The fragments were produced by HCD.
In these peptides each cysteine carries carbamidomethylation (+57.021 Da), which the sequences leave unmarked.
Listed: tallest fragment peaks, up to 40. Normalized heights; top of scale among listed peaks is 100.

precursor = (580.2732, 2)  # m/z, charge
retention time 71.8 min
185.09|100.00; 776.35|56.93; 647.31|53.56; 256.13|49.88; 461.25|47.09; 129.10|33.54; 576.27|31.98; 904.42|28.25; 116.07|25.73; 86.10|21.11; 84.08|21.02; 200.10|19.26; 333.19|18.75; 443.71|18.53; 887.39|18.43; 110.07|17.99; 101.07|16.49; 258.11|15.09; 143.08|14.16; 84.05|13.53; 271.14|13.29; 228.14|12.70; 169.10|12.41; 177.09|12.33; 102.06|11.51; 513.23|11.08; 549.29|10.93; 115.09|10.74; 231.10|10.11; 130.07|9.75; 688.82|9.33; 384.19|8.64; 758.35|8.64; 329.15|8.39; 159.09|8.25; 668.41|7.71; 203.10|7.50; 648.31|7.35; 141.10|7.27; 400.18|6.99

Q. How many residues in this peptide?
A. 12 residues long.

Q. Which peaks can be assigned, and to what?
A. [(84.05, "immonium E-H2O"), (101.07, "immonium Q"), (102.06, "immonium E"), (115.09, "internal AA-CO"), (143.08, "internal AA"), (177.09, "y2"), (185.09, "b2"), (200.10, "internal AQ"), (228.14, "a3"), (256.13, "b3"), (258.11, "internal QE"), (271.14, "internal AAQ"), (329.15, "internal AQE"), (333.19, "y3"), (384.19, "b4"), (400.18, "internal AAQE"), (443.71, "y9-H2O^2"), (461.25, "y5"), (513.23, "b5"), (576.27, "y6"), (647.31, "y7"), (758.35, "y8-H2O"), (776.35, "y8"), (887.39, "y9-NH3"), (904.42, "y9")]

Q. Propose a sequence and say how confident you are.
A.
1) [+42.0106]-AAAQEADGARSA (confident, 99%)

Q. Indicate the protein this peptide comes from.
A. Putative lipid scramblase CLPTM1 (CLPTM1, O96005), residues 2 to 13.